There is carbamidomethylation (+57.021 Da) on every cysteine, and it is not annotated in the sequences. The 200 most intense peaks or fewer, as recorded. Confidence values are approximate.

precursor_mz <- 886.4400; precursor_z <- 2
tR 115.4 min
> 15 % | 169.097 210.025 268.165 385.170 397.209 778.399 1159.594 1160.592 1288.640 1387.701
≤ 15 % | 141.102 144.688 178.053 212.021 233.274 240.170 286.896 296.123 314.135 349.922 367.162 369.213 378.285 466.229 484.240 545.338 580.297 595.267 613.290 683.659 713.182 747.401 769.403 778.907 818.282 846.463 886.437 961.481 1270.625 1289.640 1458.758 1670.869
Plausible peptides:
1. DTPAVEPTDVSDSLLGR: 0.99
Calculated mass: 1770.8636 Da; Precursor error: +1.1 ppm; Matched intensity: 81%; Bonds covered: 9 of 16; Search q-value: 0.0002; Observed mass: 1770.865 Da
Fragment matches: internal PA-CO at 141.102; internal PA at 169.097; internal PAV at 268.165; b3-H2O at 296.123; b3 at 314.135; b4-H2O at 367.162; internal TPAV at 369.213; b4 at 385.170; internal PAVE at 397.209; b5-H2O at 466.229; b5 at 484.240; y5 at 545.338; y11^2 at 580.297; b6-H2O at 595.267; b6 at 613.290; y7 at 747.401; y15-H2O^2 at 769.403; y15^2 at 778.399; y15^2 13C at 778.907; y8 at 846.463; p^2 at 886.437; y9 at 961.481; y11 at 1159.594; y11 13C at 1160.592; y12-H2O at 1270.625; y12 at 1288.640; y12 13C at 1289.640; y13 at 1387.701; y14 at 1458.758

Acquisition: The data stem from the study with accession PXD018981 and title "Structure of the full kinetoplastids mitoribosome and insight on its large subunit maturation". Organisms in this study: Leishmania tarentolae and Trypanosoma cruzi cruzi. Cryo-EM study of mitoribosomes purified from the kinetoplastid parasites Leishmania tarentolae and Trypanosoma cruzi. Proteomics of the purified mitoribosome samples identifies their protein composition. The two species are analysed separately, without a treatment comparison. Proteins were proteolysed with trypsin. Source instrument: Q Exactive.